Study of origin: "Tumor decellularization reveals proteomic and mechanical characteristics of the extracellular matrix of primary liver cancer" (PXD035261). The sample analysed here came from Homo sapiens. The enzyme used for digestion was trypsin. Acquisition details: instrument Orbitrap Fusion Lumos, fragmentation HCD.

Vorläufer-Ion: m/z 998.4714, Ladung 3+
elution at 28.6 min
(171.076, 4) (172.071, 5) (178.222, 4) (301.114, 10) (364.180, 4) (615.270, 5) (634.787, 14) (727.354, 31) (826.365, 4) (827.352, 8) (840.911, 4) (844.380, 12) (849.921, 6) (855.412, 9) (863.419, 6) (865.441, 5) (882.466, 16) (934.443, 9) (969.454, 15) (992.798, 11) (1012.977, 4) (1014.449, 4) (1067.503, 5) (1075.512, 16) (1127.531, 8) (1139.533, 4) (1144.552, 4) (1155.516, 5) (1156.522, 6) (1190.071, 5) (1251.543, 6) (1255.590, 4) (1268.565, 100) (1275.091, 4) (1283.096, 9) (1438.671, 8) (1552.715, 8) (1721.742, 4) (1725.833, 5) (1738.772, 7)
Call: NGEKGETGAP(ox)GLKGENGLP(ox)GENGAP(ox)GPMGPR [55%]; alternatively NGEKGETGAP(ox)GLKGENGLP(ox)GENGAPGPM(ox)GPR [10%]; alternatively something unlisted [35%]
The fragments leave the site open.
Measured neutral mass: 2992.392 Da
Annotated peaks for the leading candidate:
(171.076, 4)[internal P(ox)G] (172.071, 5)[b2] (178.222, 4)[n/a] (301.114, 10)[b3] (364.180, 4)[y7^2] (615.270, 5)[b6] (634.787, 14)[y13^2] (727.354, 31)[y7] (826.365, 4)[b9-18] (827.352, 8)[b9-17] (840.911, 4)[n/a] (844.380, 12)[b9] (849.921, 6)[n/a] (855.412, 9)[y9] (863.419, 6)[b18^2] (865.441, 5)[n/a] (882.466, 16)[n/a] (934.443, 9)[n/a] (969.454, 15)[y10] (992.798, 11)[precursor-17^3] (1012.977, 4)[b21^2] (1014.449, 4)[b11] (1067.503, 5)[n/a] (1075.512, 16)[y22^2] (1127.531, 8)[b12] (1139.533, 4)[y24^2] (1144.552, 4)[n/a] (1155.516, 5)[y12] (1156.522, 6)[y12 M+1] (1190.071, 5)[y25^2] (1251.543, 6)[y13-17] (1255.590, 4)[n/a] (1268.565, 100)[y13] (1275.091, 4)[n/a] (1283.096, 9)[y27^2] (1438.671, 8)[y15] (1552.715, 8)[y16] (1721.742, 4)[y18-17] (1725.833, 5)[b18] (1738.772, 7)[y18]